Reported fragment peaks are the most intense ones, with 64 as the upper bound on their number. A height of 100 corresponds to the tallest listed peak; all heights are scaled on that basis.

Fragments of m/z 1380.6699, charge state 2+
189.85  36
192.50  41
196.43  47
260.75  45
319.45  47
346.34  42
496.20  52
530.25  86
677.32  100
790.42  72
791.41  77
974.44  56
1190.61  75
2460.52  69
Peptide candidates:
1) FDTLC[+57.0215]DLYDTLTITQAVIFC[+57.0215]NTK[+8.0142] (weak)
Observed mass: 2759.325 Da
Peak labels: y5 at 677.32; y4 at 530.25; y6 at 790.42

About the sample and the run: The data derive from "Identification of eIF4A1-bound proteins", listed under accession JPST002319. Organism(s): Homo sapiens. Sample conditions: strain: HEK293; material: cells; extract: streptavidin pulldown; silac mix: light naive cells vs heavy SBP-tagged eIF4A1-expressing cells. Proteolytic enzyme: trypsin. Which instrument? Q Exactive.